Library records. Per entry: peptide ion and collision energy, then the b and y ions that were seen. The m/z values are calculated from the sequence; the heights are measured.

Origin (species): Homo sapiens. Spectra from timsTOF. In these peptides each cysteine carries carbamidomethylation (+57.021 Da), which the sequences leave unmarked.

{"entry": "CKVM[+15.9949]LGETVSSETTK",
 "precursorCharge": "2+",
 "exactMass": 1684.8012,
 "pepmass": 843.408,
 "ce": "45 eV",
 "masses": [652.315,834.385,648.321,565.283,1034.501,1151.579],
 "heights": [999,862,768,704,515,95],
 "annotation": ["y_6","b_7","b_5","y_5","b_9","y_11"]}

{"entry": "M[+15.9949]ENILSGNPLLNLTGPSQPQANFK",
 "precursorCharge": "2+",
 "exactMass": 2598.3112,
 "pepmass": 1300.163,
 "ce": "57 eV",
 "masses": [832.431,617.296,1073.537,1016.516,1198.614,875.393,704.373,704.328,1287.669,761.350,972.445],
 "heights": [999,886,505,494,443,433,309,268,247,134,93],
 "annotation": ["y_7","b_5","y_10","y_9","b_11","b_8","y_6","b_6","y_12","b_7","b_9"]}

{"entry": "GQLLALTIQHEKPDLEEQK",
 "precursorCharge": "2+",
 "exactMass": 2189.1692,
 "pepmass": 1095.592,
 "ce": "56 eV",
 "masses": [412.255,533.257,483.293,596.377,1252.617,1204.668,697.424,1075.626,810.508,646.341,404.214,858.420,986.515,1332.763,1115.558],
 "heights": [999,676,609,463,402,390,372,366,347,317,286,171,158,146,110],
 "annotation": ["b_4","y_4","b_5","b_6","y_10","b_11","b_7","b_10","b_8","y_5","y_3","y_7","y_8","b_12","y_9"]}

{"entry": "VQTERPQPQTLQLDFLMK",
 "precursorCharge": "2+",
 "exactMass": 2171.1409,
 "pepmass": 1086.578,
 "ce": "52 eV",
 "masses": [653.333,538.306,391.237,894.475,1634.850,839.437,766.417],
 "heights": [999,786,495,398,398,359,107],
 "annotation": ["y_5","y_4","y_3","y_7","b_14","b_7","y_6"]}

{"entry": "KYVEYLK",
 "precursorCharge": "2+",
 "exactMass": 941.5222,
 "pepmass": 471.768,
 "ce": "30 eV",
 "masses": [423.260,814.435,651.371,260.197,683.340,796.424,552.303,391.234,520.277],
 "heights": [999,782,523,451,433,391,337,319,253],
 "annotation": ["y_3","y_6","y_5","y_2","b_5","b_6","y_4","b_3","b_4"]}

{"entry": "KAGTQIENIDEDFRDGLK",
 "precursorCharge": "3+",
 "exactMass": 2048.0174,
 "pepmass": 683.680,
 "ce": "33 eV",
 "masses": [850.442,735.415,960.969,547.759,846.415,866.910,725.844,925.450,600.299,782.386,979.484,432.245,951.963,661.323,896.939,486.267,425.725,490.246,599.351,604.301,731.346,1094.511,728.394,317.218,1207.595,895.421,657.812,955.521,588.346,368.211,421.722,842.437,1321.638,257.161,1314.617,1070.548,1450.681],
 "heights": [999,772,717,643,624,592,578,569,527,522,476,472,453,444,430,421,416,416,393,393,370,347,328,314,314,291,236,204,199,194,194,190,185,180,180,111,111],
 "annotation": ["y_7","y_6","y_17 2+","y_9 2+","y_14 2+","b_15 2+","y_12 2+","y_16 2+","b_11 2+","y_13 2+","y_8","y_4","b_17 2+","y_11 2+","y_15 2+","b_5","y_7 2+","y_8 2+","b_6","y_10 2+","b_13 2+","y_9","b_7","y_3","y_10","b_16 2+","b_12 2+","b_9","y_5","y_6 2+","b_8 2+","b_8","y_11","b_3","b_12","b_10","y_12"]}

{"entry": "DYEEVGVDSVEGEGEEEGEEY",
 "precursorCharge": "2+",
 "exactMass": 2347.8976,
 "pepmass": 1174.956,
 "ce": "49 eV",
 "masses": [792.341,907.368,537.183,279.098,693.273,1256.444,1355.512,636.251,311.124,1557.571,994.400,1127.401,1222.511,941.337,1093.468,755.273,1408.575,497.188,626.230,1070.380],
 "heights": [999,574,536,497,491,436,375,370,353,353,348,348,331,287,276,265,243,221,215,121],
 "annotation": ["b_7","b_8","b_4","b_2","b_6","y_11","y_12","b_5","y_2","y_14","b_9","y_10","b_11","y_8","b_10","y_6","b_13","y_4","y_5","y_9"]}

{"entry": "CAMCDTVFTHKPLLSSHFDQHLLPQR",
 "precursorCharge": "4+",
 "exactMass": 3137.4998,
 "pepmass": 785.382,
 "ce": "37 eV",
 "masses": [1006.543,626.398,400.230,894.481,577.309,363.116,523.146,1153.611,789.413,676.283],
 "heights": [999,842,656,646,548,529,529,441,353,215],
 "annotation": ["y_8","y_5","y_3","y_15 2+","y_9 2+","b_3","b_4","y_9","y_13 2+","b_11 2+"]}